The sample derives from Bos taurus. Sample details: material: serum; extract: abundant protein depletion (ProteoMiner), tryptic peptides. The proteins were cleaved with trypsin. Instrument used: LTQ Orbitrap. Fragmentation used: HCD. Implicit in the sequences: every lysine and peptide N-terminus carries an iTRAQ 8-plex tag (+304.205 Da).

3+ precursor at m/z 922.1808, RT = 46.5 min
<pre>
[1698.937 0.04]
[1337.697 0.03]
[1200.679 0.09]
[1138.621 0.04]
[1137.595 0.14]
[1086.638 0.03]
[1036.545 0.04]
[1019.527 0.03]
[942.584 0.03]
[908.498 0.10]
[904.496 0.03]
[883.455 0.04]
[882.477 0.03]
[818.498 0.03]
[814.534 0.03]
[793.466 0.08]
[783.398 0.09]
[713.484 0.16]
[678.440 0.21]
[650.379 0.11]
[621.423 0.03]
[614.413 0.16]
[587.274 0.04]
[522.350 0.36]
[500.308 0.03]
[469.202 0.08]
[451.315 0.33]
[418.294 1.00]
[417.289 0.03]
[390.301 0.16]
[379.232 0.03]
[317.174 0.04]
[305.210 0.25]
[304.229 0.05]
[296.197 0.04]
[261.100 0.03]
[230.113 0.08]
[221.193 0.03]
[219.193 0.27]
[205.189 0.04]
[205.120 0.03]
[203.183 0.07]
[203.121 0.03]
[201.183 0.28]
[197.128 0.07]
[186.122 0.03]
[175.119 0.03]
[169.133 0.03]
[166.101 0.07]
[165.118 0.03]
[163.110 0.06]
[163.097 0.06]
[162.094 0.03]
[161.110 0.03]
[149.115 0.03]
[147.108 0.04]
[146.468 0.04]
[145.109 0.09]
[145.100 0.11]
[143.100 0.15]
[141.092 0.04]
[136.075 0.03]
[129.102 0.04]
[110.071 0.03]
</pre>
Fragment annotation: 451.315 y1 +K, 522.350 y2 +A, 621.423 y3 +V, 678.440 y4 +G, 793.466 y5 +D, 908.498 y6 +D, 1036.545 y7 +Q, 1137.595 y8 +T, 883.455 y14²⁺, 418.294 b1 +I, 614.413 b3 +PV, 713.484 b4 +V, 814.534 b5 +T, 942.584 b6 +Q, 1086.638 b8 +GS, 1200.679 b9 +N, 1019.527 y7-NH3, 390.301 a1, 169.133 internal PV-CO, 197.128 internal PV, 230.113 internal TQ, 296.197 internal PVV, 305.210 whole tag
First choice: IPVVTQGSNVQSLTQDDGVAK
Confidence in the match: very high
Other candidates: nothing close
Monoisotopic mass: 2763.5228 Da | Precursor error: -0.8 ppm | Explained intensity: 59% | Bond coverage: 16 of 20 | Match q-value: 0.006 | From protein: Complement C3 (C3, Q2UVX4) | Location: 386-406 | Precursor neutral mass: 2763.521 Da | Specificity: one end was not made by the enzyme | Order not fixed by the main ion series: P2-V3, V10-L13